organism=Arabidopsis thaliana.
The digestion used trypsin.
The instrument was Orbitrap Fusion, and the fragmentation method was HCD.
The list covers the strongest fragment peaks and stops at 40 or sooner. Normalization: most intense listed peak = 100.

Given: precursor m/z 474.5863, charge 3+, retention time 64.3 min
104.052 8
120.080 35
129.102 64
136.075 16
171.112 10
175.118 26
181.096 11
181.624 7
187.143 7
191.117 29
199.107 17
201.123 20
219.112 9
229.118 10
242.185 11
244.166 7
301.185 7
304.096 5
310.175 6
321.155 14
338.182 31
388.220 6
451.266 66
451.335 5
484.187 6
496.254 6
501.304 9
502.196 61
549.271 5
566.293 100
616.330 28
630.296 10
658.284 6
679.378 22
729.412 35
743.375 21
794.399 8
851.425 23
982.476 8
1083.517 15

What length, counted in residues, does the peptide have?
Residues: 12.

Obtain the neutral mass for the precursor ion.
1420.737 Da, found by subtracting 1.00728 from the m/z and multiplying the difference by 3.

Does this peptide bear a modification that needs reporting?
None.

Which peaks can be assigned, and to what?
175.118: y1
338.182: y2
451.266: y3
566.293: y4
679.378: y5
794.399: y6
851.425: y7
1083.517: y9
242.185: b2
743.375: b7
321.155: y2-NH3
549.271: y4-NH3
171.112: PT-CO internal
181.096: PT-H2O internal
199.107: PT internal
201.123: DI-CO internal
229.118: DI internal
304.096: MGD internal
502.196: PTMGD internal
104.052: Imm-M
136.075: Imm-Y

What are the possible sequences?
1. LKPTMGDIDLYR (very high, 98%)